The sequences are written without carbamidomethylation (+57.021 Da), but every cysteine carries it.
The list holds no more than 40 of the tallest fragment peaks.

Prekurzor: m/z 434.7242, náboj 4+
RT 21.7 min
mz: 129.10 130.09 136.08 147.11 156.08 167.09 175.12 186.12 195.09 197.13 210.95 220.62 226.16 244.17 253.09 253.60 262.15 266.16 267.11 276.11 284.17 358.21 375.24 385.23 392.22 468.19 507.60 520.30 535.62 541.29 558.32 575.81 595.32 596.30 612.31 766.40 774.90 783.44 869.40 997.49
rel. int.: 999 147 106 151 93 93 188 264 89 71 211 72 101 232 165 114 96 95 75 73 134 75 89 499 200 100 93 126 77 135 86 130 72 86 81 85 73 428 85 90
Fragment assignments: 147.11 is y1 +K, 244.17 is y2 +P, 358.21 is y3 +N, 558.32 is y5 +SL, 783.44 is y7 +PQ, 392.22 is y7^2, 520.30 is y10^2 +AGK, 468.19 is b4, 129.10 is y1-18, 130.09 is y1-17, 226.16 is y2-18, 575.81 is y11-17^2, 276.11 is b5-18^2
Candidate: SDHQTQAGKPQSLNPK
Est. probability: 90%
Precursor error: +1.6 ppm
From protein: Beta-crystallin B2 (CRYBB2, P43320)
Residues: 3-18
Neutral mass: 1734.868 Da
Order not shown by the fragments: S1-Q4, T5-Q6, A7-K9, P10-Q11, S12-L13

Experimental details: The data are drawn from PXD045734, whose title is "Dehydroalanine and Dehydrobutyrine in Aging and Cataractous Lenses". The biological material was derived from Homo sapiens. Recorded for this sample: material: lens fiber cells; extract: urea-insoluble fraction; lens region: cortex. The peptides come from proteins digested with trypsin. Setup: Q Exactive, HCD.